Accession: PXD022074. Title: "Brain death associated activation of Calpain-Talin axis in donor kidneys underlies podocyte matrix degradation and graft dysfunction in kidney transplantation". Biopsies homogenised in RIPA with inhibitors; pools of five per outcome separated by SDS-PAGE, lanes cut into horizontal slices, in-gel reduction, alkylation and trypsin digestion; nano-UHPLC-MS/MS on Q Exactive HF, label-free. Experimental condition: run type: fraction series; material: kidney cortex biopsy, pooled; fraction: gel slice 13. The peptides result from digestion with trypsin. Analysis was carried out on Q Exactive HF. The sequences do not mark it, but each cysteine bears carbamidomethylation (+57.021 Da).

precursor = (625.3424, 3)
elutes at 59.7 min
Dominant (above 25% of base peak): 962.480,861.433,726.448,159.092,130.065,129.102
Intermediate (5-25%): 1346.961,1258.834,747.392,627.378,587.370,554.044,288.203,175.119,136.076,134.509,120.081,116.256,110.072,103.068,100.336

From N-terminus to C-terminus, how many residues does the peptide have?
It contains 15 residues.

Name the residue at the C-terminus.
Arginine (R)

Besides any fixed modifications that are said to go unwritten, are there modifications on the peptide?
Modifications to report: none.

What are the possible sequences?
{"KLQSGLVWTNCWLIR": "very strong"}

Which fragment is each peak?
175.119 y1, 288.203 y2, 587.370 y4, 747.392 y5, 861.433 y6, 962.480 y7, 627.378 b6, 726.448 b7, 159.092 imm W

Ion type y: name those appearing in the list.
y1, y2, y4, y5, y6 and y7.

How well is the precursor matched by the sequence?
Calculated m/z: 625.3417; error: +1.1 ppm.

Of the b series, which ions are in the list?
b6 and b7.

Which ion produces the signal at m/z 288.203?
The signal at m/z 288.203 is annotated y2: the last 2 residues (IR), charge 1+.